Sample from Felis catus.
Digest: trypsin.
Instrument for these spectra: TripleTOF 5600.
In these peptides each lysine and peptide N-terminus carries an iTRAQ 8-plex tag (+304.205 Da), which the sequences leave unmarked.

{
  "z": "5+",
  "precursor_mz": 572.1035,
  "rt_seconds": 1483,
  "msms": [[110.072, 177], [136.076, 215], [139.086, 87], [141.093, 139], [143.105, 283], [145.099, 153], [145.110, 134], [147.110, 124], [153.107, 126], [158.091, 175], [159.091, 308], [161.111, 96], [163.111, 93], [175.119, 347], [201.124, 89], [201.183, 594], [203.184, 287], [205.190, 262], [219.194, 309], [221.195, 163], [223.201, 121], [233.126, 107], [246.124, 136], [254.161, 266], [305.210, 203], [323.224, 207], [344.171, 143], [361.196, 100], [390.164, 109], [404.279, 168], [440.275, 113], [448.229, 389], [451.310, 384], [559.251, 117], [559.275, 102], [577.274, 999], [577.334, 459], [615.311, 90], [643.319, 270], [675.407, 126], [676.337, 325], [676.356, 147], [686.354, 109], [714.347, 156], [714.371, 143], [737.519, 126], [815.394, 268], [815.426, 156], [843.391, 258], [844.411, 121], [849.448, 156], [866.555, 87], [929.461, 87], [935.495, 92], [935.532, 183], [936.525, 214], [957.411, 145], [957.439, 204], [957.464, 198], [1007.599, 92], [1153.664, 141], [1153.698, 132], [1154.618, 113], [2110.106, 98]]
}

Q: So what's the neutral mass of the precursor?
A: 2855.481 Da, from (m/z − 1.00728) × 5.

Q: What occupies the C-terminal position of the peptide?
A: R (arginine).

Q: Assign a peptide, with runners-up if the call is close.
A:
  KEATDPRPYEAENAVESWR, probability 0.90

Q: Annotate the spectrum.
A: 136.08 (immonium Y) | 158.09 (y1-NH3) | 159.09 (immonium W) | 175.12 (y1) | 305.21 (intact tag) | 344.17 (y2-NH3) | 361.20 (y2) | 390.16 (int. PYE) | 448.23 (y3) | 577.27 (y4) | 577.33 (b5++) | 643.32 (int. PRPYE) | 676.34 (y5) | 737.52 (b1) | 843.39 (y14-H2O++) | 866.56 (b2) | 1153.66 (b5) | 2110.11 (b13)

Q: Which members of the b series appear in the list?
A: b1, b2, b5 and b13.

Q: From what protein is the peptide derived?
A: F-actin-capping protein subunit alpha-2 (CAPZA2, A0M8S9), residues 103 to 121.